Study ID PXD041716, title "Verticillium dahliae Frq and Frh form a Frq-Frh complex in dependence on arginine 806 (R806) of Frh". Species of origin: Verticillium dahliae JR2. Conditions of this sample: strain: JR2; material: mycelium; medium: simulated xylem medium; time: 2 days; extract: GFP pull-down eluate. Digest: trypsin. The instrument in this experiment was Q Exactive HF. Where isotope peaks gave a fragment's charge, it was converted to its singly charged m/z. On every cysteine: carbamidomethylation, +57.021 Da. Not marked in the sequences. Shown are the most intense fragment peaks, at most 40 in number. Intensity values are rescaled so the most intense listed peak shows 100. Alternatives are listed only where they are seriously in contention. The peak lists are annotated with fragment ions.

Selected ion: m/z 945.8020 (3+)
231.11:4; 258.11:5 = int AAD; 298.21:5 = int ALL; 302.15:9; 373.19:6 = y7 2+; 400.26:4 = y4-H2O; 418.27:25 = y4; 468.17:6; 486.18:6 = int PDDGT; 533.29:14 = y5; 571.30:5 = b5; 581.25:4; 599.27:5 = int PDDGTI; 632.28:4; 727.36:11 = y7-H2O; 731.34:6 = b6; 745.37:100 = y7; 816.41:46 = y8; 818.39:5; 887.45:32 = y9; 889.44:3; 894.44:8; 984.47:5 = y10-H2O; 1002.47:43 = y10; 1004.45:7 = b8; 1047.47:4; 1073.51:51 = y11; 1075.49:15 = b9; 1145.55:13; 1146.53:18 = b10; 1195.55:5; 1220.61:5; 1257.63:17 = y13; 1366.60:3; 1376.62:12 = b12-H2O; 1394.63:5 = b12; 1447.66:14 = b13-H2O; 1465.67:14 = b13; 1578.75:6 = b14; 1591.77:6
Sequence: VDDKLCSWAAFTALLAADAAPDDGTIK (0.99)
Modified residues: only the fixed ones
Mass error: +1.6 ppm
Share of listed intensity explained: 85%
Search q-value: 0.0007